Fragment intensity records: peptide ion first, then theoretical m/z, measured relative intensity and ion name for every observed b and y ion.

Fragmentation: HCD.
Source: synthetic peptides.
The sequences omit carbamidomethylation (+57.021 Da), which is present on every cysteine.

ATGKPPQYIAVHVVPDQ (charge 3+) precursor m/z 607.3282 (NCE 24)
147.076 <200> (y1)
173.092 <40> (b2)
262.103 <90> (y2)
340.690 <30> (b7++)
358.208 <40> (b4)
359.156 <629> (y3)
422.222 <30> (b8++)
458.225 <10> (y4)
478.764 <10> (b9++)
514.282 <10> (b10++)
632.346 <140> (b12++)
680.373 <50> (b7)
681.880 <360> (b13++)
731.414 <999> (b14++)
779.941 <30> (b15++)
793.420 <20> (y7)
824.446 <80> (y15++)
837.454 <230> (b16++)
843.436 <50> (b8)
864.457 <50> (y8)
874.970 <20> (y16++)
977.541 <20> (y9)
1126.625 <20> (b11)
1140.605 <20> (y10)

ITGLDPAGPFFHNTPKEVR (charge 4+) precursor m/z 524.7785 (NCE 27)
175.119 <90> (y1)
215.139 <250> (b2)
272.160 <80> (b3)
274.187 <80> (y2)
365.216 <10> (y6++)
385.245 <30> (b4)
422.238 <20> (y7++)
457.910 <140> (y11+++)
476.918 <160> (y12+++)
490.767 <80> (y8++)
500.271 <130> (b5)
500.597 <30> (y13+++)
532.948 <999> (y14+++)
564.301 <110> (y9++)
565.295 <40> (b16+++)
571.290 <290> (y15+++)
597.324 <30> (b6)
608.309 <20> (b17+++)
608.985 <20> (y16+++)
627.992 <50> (y17+++)
637.836 <90> (y10++)
661.674 <120> (y18+++)
668.361 <30> (b7)
686.362 <350> (y11++)
714.873 <529> (y12++)
725.383 <40> (b8)
729.425 <50> (y6)
750.391 <240> (y13++)
798.918 <919> (y14++)
843.468 <50> (y7)
847.438 <20> (b16++)
856.431 <290> (y15++)
912.973 <10> (y16++)
941.484 <10> (y17++)
980.527 <30> (y8)

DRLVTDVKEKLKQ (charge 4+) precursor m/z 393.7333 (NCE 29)
147.076 <240> (y1)
272.135 <470> (b2)
275.171 <100> (y2)
291.524 <130> (y7+++)
293.171 <50> (b5++)
363.549 <60> (y9+++)
385.219 <999> (b3)
387.248 <210> (y6++)
388.255 <70> (y3)
436.782 <350> (y7++)
475.952 <10> (b12+++)
484.288 <410> (b4)
494.295 <290> (y8++)
516.350 <60> (y4)
544.819 <470> (y9++)
585.336 <40> (b5)
594.353 <20> (y10++)
645.393 <150> (y5)
700.362 <120> (b6)
713.425 <30> (b12++)
773.488 <110> (y6)
872.556 <30> (y7)

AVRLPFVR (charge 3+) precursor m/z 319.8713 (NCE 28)
164.111 <110> (b3++)
171.113 <40> (b2)
175.119 <360> (y1)
220.653 <40> (b4++)
259.658 <140> (y4++)
269.179 <120> (b5++)
274.187 <460> (y2)
327.214 <569> (b3)
394.250 <829> (y6++)
421.256 <669> (y3)
440.298 <559> (b4)
443.785 <999> (y7++)
518.309 <450> (y4)
631.393 <90> (y5)

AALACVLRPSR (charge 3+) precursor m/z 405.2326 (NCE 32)
143.081 <140> (b2)
175.119 <80> (y1)
256.166 <30> (b3)
314.698 <20> (y5++)
359.204 <110> (y3)
364.232 <40> (y6++)
444.248 <300> (y7++)
479.766 <999> (y8++)
515.305 <10> (y4)
536.308 <979> (y9++)
571.827 <290> (y10++)
628.389 <10> (y5)

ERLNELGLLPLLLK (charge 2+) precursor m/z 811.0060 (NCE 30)
147.113 <280> (y1)
260.197 <380> (y2)
286.151 <30> (b2)
373.281 <200> (y3)
406.717 <10> (b7++)
463.259 <100> (b8++)
486.365 <10> (y4)
519.801 <230> (b9++)
568.327 <320> (b10++)
583.418 <480> (y5)
624.869 <150> (b11++)
642.321 <70> (b5)
681.411 <100> (b12++)
696.502 <60> (y6)
737.953 <40> (b13++)
746.485 <160> (y13++)
755.405 <50> (b6)
812.426 <90> (b7)
866.607 <60> (y8)
925.510 <310> (b8)
979.691 <50> (y9)
1038.594 <999> (b9)
1248.731 <400> (b11)
1335.861 <30> (y12)
1361.815 <420> (b12)
1474.899 <180> (b13)

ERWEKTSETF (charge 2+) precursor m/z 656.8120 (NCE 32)
166.086 <520> (y1)
267.134 <999> (y2)
286.151 <229> (b2)
396.177 <42> (y3)
415.711 <125> (b6++)
459.227 <125> (b7++)
472.230 <146> (b3)
523.749 <333> (b8++)
574.273 <603> (b9++)
584.256 <62> (y5)
592.291 <312> (y9++)
601.273 <833> (b4)
712.351 <104> (y6)
729.368 <708> (b5)
830.416 <354> (b6)
841.394 <42> (y7)
917.448 <208> (b7)
1027.473 <62> (y8)
1046.490 <728> (b8)
1147.538 <62> (b9)

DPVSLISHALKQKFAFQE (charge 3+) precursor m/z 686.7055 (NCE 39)
148.060 <210> (y1)
213.087 <999> (b2)
312.155 <320> (b3)
399.187 <170> (b4)
423.187 <90> (y3)
425.227 <20> (b8++)
512.271 <60> (b5)
581.335 <50> (b11++)
625.356 <40> (b6)
641.293 <20> (y5)
673.864 <70> (y11++)
717.380 <70> (y12++)
769.388 <90> (y6)
773.922 <30> (y13++)
818.464 <20> (b15++)
873.981 <110> (y15++)
897.446 <50> (y7)
920.484 <20> (b9)
923.515 <80> (y16++)
1025.542 <110> (y8)
1138.625 <90> (y9)
1209.663 <70> (y10)
1433.754 <20> (y12)